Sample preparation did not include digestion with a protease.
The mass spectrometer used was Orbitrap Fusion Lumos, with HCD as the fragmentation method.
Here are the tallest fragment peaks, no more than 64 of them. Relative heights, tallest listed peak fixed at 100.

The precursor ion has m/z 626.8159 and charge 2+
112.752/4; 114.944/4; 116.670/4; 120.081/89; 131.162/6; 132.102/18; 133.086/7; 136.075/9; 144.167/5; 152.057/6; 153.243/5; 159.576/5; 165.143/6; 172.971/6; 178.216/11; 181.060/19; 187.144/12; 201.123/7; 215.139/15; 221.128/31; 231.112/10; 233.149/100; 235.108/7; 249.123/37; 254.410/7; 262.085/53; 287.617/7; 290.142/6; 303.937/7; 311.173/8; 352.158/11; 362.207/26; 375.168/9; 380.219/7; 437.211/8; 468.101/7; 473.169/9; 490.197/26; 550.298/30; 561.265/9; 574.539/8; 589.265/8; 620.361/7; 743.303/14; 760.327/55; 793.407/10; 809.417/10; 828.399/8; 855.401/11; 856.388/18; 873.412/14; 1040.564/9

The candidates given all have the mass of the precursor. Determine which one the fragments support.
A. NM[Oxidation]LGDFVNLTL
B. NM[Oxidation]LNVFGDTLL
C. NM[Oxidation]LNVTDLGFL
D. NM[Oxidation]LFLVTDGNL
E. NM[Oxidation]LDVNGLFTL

Answer: E

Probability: 99%
Annotation: {"132.10": "y1+", "233.15": "y2+", "380.22": "y3+", "262.09": "b2+", "375.17": "b3+", "490.20": "b4+", "589.27": "b5+", "760.33": "b7+", "873.41": "b8+", "215.14": "y2-H2O+", "362.21": "y3-H2O+", "311.17": "b3-CH4SO+", "473.17": "b4-NH3+", "743.30": "b7-NH3+", "809.42": "b8-CH4SO+", "855.40": "b8-H2O+", "856.39": "b8-NH3+", "561.27": "a5+", "221.13": "int FT-CO", "231.11": "int FT-H2O", "249.12": "int FT", "120.08": "imm. F"}